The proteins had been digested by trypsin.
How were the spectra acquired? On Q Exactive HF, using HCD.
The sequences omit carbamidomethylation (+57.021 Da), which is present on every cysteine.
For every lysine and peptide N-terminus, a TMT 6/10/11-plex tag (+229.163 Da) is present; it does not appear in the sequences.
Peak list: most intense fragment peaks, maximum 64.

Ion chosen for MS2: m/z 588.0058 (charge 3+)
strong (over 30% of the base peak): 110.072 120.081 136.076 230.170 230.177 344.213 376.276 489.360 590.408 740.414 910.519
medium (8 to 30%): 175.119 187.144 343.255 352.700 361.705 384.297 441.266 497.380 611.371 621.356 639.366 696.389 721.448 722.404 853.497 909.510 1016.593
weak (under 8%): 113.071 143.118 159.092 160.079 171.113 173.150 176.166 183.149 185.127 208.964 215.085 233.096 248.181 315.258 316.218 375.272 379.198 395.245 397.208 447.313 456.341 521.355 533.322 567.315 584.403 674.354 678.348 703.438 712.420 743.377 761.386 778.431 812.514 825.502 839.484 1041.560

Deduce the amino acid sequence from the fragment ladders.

A neutral mass of 1760.996 Da follows from the precursor at m/z 588.0058 with charge 3+.

For the y series, read from the C-terminus and start from water plus a proton (19.018):
y1 376.276: +357.258 = K(+229.16)
y2 489.360: +113.084 = L/I
y3 590.408: +101.048 = T
y4 721.448: +131.040 = M
y6 909.510: +188.062 = a gap (could be G + M, or S + T, in either order)
Difference between MH+ and the last y ion: 852.49 = residues left unassigned

The b ladder begins at 1.007 (a proton) and is read from the N-terminus:
b1 344.213: +343.206 = N with the terminal +229.16
b2 441.266: +97.053 = P
b4 639.366: +198.100 = a gap (could be P + T, in either order)
b5 740.414: +101.048 = T
b6 853.497: +113.083 = L/I
b7 910.519: +57.022 = G
b8 1041.560: +131.041 = M

That gives NP[198.100 Da]TLGMMTLK; these steps do not settle the rest. L = Leu or Ile.

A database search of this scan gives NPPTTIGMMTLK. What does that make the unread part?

- PT: calculated 198.100, observed 198.100
The peptide's calculated mass is 1760.993 Da.

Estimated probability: 99%
Fragment matches:
| m/z | ion |
|---|---|
| 143.118 | int IG-CO |
| 171.113 | int IG |
| 215.085 | int MT-H2O |
| 230.170 | whole tag |
| 233.096 | int MT |
| 316.218 | a1 |
| 344.213 | b1 |
| 376.276 | y1 |
| 397.208 | int PPTT |
| 441.266 | b2 |
| 489.360 | y2 |
| 567.315 | int PPTTIG |
| 590.408 | y3 |
| 611.371 | a4 |
| 621.356 | b4-H2O |
| 639.366 | b4 |
| 703.438 | y4-H2O |
| 712.420 | a5 |
| 721.448 | y4 |
| 722.404 | b5-H2O |
| 740.414 | b5 |
| 825.502 | a6 |
| 853.497 | b6 |
| 909.510 | y6 |
| 910.519 | b7 |
| 1041.560 | b8 |